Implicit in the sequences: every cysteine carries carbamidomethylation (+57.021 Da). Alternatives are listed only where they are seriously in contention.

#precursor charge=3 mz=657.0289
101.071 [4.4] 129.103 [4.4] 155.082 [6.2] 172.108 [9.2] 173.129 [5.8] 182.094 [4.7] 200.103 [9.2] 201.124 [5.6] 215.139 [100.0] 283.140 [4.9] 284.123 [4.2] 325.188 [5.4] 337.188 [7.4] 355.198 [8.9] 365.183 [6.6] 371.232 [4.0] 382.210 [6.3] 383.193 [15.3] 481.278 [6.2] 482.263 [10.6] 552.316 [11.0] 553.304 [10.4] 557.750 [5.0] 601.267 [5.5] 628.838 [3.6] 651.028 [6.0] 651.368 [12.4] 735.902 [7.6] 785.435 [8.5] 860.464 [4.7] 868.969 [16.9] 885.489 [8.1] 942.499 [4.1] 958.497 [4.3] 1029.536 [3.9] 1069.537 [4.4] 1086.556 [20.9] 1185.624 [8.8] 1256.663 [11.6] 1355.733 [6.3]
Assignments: 215.139 [y2+ +PV] | 735.902 [y16++] | 785.435 [y17++ +V] | 885.489 [y19++ +TV] | 200.103 [b2+ +QA] | 325.188 [y3-H2O+] | 182.094 [b2-H2O+] | 283.140 [b3-H2O+] | 284.123 [b3-NH3+] | 382.210 [b4-H2O+] | 383.193 [b4-NH3+] | 481.278 [b5-H2O+] | 482.263 [b5-NH3+] | 552.316 [b6-H2O+] | 553.304 [b6-NH3+] | 868.969 [b19-H2O++] | 101.071 [a1+] | 172.108 [a2+] | 651.028 [precursor-H2O+++] | 173.129 [int. TV-CO] | 201.124 [int. TV] | 371.232 [int. ATVV] | 651.368 [precursor-H2O+++ isotope]
Candidate sequences:
- QATVVAVGSGSKGKGGEIQPV, 60%
- something unlisted, 40%
Observed mass: 1968.065 Da

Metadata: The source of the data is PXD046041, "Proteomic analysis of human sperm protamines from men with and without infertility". organism=Homo sapiens. The peptides result from digestion with chymotrypsin. Recorded on Orbitrap Fusion Lumos.